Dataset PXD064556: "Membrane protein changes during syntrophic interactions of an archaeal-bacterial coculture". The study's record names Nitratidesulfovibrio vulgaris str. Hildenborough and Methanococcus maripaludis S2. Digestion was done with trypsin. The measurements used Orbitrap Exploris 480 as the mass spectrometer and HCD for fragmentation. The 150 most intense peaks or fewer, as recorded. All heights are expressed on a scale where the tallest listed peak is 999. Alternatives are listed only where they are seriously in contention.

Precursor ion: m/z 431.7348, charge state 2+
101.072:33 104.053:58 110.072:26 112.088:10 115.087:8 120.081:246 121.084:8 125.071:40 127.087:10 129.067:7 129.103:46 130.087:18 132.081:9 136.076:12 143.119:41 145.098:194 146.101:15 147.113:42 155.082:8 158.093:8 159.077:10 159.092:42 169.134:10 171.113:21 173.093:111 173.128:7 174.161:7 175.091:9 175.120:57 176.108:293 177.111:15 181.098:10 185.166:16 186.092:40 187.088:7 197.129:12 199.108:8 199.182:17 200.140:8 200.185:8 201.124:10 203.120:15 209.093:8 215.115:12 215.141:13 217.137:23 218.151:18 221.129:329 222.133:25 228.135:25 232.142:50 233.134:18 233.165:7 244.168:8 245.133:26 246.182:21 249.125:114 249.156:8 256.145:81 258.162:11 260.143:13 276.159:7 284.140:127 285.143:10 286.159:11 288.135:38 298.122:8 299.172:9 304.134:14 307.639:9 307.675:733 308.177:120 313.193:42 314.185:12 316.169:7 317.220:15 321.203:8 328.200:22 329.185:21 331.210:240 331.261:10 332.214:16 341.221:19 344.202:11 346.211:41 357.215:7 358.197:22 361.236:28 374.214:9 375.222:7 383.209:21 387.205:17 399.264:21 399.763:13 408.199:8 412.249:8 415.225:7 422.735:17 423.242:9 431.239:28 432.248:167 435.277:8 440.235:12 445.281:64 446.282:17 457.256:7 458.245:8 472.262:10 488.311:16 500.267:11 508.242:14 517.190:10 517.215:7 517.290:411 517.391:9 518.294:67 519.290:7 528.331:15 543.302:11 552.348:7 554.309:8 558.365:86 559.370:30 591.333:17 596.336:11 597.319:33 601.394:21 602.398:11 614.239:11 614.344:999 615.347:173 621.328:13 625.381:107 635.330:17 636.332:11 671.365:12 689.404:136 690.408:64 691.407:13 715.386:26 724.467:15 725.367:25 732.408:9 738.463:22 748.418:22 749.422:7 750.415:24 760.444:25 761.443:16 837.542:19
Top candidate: FTPWVGR
How sure: confident
Other candidates: none
PTMs: none
Formula: C42H59N11O9
Theoretical neutral mass: 861.4497 Da
Precursor mass error: +6.2 ppm
Share of listed intensity explained: 58%
Bond coverage: 6 of 6
Source protein: biotin carboxylase (DVU_2226, Q729X1)
Residues: 378-384
Protein's organism: Nitratidesulfovibrio vulgaris
Precursor neutral mass: 861.455 Da
Marked peaks: 112.088 immonium R-NH3, 120.081 immonium F, 121.084 immonium F isotope, 158.093 y1-NH3, 159.092 immonium W, 171.113 int TP-CO, 175.120 y1, 181.098 int TP-H2O, 199.108 int TP, 215.115 y2-NH3, 221.129 a2, 222.133 a2 isotope, 232.142 y2, 249.125 b2, 256.145 int PW-CO, 258.162 int WV-CO, 284.140 int PW, 285.143 int PW isotope, 286.159 int WV, 307.675 y5++, 308.177 y5++ isotope, 314.185 y3-NH3, 331.210 y3, 332.214 y3 isotope, 358.197 y6++, 383.209 int PWV, 500.267 y4-NH3, 517.290 y4, 518.294 y4 isotope, 597.319 y5-NH3, 614.344 y5, 615.347 y5 isotope, 715.386 y6